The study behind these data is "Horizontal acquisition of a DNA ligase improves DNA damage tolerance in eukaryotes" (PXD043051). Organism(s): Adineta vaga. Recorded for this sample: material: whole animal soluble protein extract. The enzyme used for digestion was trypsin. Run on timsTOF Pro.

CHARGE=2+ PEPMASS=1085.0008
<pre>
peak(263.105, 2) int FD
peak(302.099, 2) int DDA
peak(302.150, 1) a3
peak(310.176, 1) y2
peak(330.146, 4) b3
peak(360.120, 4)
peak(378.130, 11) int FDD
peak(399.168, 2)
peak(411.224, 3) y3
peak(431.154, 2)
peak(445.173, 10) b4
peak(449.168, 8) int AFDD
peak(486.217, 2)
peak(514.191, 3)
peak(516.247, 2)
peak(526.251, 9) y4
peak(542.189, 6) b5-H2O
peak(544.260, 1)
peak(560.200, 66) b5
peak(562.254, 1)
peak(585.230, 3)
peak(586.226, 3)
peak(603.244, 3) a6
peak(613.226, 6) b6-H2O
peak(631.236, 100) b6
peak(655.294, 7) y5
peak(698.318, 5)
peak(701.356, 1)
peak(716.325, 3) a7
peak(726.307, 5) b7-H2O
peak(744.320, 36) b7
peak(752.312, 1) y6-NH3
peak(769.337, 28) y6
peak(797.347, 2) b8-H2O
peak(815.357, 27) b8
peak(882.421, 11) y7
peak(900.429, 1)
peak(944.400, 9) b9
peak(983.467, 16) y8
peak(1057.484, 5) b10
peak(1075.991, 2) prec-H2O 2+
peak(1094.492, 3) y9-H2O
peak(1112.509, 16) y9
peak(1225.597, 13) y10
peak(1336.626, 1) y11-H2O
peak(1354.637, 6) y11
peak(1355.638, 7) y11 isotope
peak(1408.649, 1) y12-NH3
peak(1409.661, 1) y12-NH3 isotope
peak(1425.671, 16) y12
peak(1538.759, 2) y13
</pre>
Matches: {"[-17.0265]-QAFDDAIAELETLNEDTYK": "99%"}
Theoretical neutral mass: 2167.9797 Da | Mass error: +3.4 ppm | Bond coverage: 15 of 18 | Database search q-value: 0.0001 | Precursor neutral mass: 2167.987 Da